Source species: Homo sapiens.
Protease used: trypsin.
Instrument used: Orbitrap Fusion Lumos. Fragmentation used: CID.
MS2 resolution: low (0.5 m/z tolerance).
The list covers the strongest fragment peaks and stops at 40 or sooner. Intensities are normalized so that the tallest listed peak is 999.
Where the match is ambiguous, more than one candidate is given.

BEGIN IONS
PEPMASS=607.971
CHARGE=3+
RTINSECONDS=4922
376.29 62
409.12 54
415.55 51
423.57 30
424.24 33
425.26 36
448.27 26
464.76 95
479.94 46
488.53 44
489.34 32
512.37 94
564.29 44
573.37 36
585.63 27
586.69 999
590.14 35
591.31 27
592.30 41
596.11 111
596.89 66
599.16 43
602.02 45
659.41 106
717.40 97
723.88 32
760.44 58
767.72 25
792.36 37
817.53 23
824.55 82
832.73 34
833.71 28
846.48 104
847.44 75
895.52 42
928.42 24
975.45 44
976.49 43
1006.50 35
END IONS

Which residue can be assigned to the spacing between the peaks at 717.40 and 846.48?
Difference 129.08, in line with glutamate (E) (residue mass 129.04).

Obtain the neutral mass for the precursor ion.
1820.891 Da, calculated as (m/z − 1.00728) × 3.

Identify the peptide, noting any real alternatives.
{"[TMT6plex]-C[Carbamidomethyl]VDLEESTFSHLR": 0.99}

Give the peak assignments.
424.24 y7 2+
425.26 y3
512.37 y4
659.41 y5
717.40 b4
760.44 y6
824.55 b12 2+
846.48 b5
975.45 b6

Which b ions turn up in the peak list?
b4, b5, b6 and b12.